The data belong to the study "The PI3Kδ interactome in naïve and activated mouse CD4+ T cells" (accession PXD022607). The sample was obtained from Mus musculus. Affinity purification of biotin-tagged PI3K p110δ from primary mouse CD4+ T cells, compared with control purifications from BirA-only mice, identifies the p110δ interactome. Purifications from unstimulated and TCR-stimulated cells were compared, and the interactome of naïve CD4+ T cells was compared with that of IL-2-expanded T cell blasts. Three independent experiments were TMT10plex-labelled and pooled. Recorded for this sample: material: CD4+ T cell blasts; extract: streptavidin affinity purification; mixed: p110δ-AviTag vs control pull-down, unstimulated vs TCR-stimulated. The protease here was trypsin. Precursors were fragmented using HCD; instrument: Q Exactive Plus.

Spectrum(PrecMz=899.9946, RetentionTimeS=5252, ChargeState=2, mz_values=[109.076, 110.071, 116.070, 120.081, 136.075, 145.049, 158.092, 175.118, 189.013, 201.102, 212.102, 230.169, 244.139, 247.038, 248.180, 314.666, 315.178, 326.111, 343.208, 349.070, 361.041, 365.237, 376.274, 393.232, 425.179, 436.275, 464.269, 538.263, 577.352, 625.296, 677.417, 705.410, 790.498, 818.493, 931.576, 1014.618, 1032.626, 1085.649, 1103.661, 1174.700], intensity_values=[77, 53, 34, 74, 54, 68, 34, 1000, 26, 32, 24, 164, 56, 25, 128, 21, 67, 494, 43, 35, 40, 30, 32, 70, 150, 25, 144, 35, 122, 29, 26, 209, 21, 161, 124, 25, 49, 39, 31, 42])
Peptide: (+229.16)-YAIQLITAASLVC(+47.98)R, good, 90%
PTMs: a TMT 6/10/11-plex tag on the N-terminus and trioxidation on C13 | Error: -6.4 ppm | Taxon: Mus musculus | Order taken from the database: none
Peak assignments: 136.075 (imm(Y)); 158.092 (y1-NH3); 175.118 (y1); 230.169 (cleaved tag); 326.111 (y2); 365.237 (a1); 393.232 (b1); 425.179 (y3); 436.275 (a2); 464.269 (b2); 538.263 (y4); 577.352 (b3); 625.296 (y5); 677.417 (a4); 705.410 (b4); 790.498 (a5); 818.493 (b5); 931.576 (b6); 1014.618 (b7-H2O); 1032.626 (b7); 1085.649 (b8-H2O); 1103.661 (b8); 1174.700 (b9)